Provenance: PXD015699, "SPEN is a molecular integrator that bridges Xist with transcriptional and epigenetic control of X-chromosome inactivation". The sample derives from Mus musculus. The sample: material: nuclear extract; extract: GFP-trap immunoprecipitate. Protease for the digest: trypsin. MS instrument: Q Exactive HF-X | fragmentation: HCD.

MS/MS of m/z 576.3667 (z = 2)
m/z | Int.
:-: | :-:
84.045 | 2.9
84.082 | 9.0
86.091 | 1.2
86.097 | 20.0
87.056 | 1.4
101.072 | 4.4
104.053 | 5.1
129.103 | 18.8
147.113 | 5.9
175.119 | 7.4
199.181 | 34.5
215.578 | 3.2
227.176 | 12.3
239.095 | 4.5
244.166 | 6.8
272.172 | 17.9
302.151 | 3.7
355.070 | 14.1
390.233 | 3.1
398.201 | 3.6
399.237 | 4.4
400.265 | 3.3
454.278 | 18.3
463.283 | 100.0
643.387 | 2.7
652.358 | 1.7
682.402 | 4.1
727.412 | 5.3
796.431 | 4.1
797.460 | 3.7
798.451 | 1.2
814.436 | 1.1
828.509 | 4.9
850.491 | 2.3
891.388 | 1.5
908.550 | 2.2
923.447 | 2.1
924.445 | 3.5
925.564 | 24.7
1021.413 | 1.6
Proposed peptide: LLPGKDRKPK (secure)
Chemical formula: C52H94N16O13
Explained intensity: 71%
Protein match: Nuclear speckle splicing regulatory protein 1 (Nsrp1, Q5NCR9)
Annotation:
84.08  immonium K-NH3
86.10  immonium L/I
129.10  y1-H2O
147.11  y1
199.18  a2
227.18  b2
244.17  y2
398.20  internal-PGKD
454.28  y8-H2O^2
463.28  y8^2
643.39  y5
682.40  internal-PGKDRK
828.51  y7
925.56  y8